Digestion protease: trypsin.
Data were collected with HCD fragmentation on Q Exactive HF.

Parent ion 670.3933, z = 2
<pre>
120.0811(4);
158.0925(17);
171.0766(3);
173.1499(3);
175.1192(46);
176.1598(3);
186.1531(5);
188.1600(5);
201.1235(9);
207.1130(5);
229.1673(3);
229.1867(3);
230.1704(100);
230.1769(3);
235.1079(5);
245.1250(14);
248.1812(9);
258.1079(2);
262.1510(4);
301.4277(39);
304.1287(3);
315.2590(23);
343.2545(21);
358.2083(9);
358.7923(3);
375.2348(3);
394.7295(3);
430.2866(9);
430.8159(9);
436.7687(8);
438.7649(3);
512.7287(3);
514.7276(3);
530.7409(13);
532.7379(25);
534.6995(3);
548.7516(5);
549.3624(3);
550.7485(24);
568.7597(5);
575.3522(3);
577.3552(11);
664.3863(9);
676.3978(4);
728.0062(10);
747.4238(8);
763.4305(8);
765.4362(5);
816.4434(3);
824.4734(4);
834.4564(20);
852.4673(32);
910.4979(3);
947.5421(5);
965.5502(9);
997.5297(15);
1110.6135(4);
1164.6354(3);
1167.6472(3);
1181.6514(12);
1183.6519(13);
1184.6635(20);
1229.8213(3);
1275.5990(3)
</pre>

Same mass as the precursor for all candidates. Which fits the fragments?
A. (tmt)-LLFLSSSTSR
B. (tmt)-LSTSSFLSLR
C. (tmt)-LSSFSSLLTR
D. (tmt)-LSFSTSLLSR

(tmt)-LSFSTSLLSR, labeled D.

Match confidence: 99%
Assignments:
120.0811 → immonium F
158.0925 → y1-17
175.1192 → y1
201.1235 → int(SL)
207.1130 → int(SF-28)
230.1704 → intact tag
235.1079 → int(SF)
245.1250 → y2-17
262.1510 → y2
315.2590 → a1
343.2545 → b1
358.2083 → y3-17
375.2348 → y3
430.2866 → b2
549.3624 → a3
575.3522 → y5
577.3552 → b3
664.3863 → b4
676.3978 → y6
747.4238 → b5-18
763.4305 → y7
765.4362 → b5
824.4734 → a6
834.4564 → b6-18
852.4673 → b6
910.4979 → y8
947.5421 → b7-18
965.5502 → b7
997.5297 → y9